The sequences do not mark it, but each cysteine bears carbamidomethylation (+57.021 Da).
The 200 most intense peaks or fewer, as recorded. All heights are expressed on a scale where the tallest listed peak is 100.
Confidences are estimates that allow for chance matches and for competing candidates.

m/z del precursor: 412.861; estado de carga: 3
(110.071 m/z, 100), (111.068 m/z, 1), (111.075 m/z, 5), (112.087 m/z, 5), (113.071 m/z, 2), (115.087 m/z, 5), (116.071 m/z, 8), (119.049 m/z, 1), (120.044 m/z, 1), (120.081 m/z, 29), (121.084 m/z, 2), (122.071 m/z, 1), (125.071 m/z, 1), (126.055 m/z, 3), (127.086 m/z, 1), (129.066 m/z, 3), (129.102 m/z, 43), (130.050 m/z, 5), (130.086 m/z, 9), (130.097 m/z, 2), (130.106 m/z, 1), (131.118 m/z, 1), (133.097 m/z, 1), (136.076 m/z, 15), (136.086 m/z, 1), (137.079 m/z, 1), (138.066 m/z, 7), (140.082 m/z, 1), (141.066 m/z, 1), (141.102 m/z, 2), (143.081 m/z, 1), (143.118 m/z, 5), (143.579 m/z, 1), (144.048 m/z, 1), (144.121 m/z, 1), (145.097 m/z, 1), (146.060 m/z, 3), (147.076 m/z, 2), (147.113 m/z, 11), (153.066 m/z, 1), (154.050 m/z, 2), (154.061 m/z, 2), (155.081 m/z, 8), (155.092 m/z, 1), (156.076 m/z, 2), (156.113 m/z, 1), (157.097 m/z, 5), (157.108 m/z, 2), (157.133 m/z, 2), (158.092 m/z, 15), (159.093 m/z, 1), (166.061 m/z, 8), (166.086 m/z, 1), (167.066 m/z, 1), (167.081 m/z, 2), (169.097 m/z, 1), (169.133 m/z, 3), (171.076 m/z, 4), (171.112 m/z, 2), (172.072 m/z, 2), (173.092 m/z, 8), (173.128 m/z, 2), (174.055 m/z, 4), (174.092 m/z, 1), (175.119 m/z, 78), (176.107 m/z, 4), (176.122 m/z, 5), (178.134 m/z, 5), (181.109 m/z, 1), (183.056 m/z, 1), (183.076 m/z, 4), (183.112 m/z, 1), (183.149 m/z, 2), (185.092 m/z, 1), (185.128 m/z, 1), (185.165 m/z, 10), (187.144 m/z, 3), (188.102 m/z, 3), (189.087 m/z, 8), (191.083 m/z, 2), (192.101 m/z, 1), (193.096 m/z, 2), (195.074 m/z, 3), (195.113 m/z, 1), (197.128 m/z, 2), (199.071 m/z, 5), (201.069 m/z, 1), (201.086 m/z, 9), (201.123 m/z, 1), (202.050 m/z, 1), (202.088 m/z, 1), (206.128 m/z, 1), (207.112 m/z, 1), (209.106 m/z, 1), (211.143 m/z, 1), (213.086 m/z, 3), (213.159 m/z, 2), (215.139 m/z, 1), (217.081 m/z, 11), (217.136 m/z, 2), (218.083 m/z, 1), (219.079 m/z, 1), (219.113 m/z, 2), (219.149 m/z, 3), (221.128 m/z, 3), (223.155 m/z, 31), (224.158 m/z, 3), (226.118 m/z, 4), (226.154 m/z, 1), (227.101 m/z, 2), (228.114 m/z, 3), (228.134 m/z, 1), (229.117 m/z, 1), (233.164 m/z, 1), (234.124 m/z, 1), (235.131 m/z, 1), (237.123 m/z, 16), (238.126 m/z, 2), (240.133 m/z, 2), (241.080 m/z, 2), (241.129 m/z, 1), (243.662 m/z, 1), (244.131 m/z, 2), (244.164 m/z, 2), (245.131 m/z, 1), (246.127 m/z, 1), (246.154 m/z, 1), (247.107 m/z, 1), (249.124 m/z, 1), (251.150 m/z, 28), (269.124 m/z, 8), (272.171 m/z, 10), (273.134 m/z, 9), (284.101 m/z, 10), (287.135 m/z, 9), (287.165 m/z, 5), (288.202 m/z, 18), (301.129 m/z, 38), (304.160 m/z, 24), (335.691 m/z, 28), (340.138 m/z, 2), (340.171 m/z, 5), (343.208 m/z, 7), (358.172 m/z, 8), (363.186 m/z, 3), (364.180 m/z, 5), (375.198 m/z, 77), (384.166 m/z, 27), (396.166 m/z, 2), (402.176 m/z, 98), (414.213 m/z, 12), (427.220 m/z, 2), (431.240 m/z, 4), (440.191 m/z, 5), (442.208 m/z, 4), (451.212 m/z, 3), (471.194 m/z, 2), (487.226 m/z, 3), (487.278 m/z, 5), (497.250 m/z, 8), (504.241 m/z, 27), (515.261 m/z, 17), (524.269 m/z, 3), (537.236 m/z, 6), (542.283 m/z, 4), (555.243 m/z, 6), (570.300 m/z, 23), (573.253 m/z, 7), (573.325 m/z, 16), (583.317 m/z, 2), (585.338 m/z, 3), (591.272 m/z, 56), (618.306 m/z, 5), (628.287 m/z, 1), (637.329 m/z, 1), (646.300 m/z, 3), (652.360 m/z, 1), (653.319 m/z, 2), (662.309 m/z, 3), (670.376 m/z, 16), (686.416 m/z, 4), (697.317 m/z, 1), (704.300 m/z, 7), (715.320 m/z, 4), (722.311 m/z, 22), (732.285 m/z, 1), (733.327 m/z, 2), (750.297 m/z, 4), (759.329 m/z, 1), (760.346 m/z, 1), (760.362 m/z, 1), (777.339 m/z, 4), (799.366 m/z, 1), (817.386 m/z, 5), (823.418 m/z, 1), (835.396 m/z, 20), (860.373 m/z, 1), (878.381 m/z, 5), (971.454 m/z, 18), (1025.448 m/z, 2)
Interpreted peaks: 110.07 is imm. H | 111.08 is imm. H isotope | 112.09 is imm. R-17 | 136.08 is imm. Y | 137.08 is imm. Y isotope | 143.58 is y2-18^2 | 157.11 is y1-18 | 158.09 is y1-17 | 159.09 is y1-17 isotope | 173.09 is int. EA-28 | 175.12 is y1 | 176.12 is y1 isotope | 183.08 is int. EA-18 | 188.10 is y3^2 | 189.09 is int. SE-28 | 191.08 is int. MS-28 | 199.07 is int. SE-18 | 201.07 is int. MS-18 | 201.09 is int. EA | 202.09 is int. EA isotope | 217.08 is int. SE | 217.14 is int. IM-28 | 218.08 is int. SE isotope | 219.08 is int. MS | 223.16 is int. HI-28 | 224.16 is int. HI-28 isotope | 237.12 is a2 | 238.13 is a2 isotope | 245.13 is int. IM | 247.11 is b2-18 | 251.15 is int. HI | 273.13 is int. YH-28 | 287.14 is y2-17 | 301.13 is int. YH | 304.16 is y2 | 358.17 is y3-17 | 375.20 is y3 | 384.17 is b3-18 | 402.18 is b3 | 414.21 is int. YHI | 497.25 is b4-18 | 504.24 is y4 | 515.26 is b4 | 591.27 is y5 | 618.31 is a5 | 628.29 is b5-18 | 646.30 is b5 | 704.30 is y6-18 | 715.32 is b6-18 | 722.31 is y6 | 733.33 is b6 | 817.39 is y7-18 | 835.40 is y7
Match: TYHIMSEAER
Conf.: 0.99
Lower-ranked matches: none close
Elemental formula: C52H81N15O18S | Cleavages seen: 7 of 9

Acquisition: The study covers Spodoptera frugiperda and Trichoplusia ni. Sample conditions: strain: Sf21; material: cells; extract: tryptic peptides, high pH reversed-phase prefractionated; method: MaxQuant Andromeda peak list, HCD FTMS. Digestion: trypsin. Processing: isotope clusters collapsed and converted to charge 1; other peaks left as measured.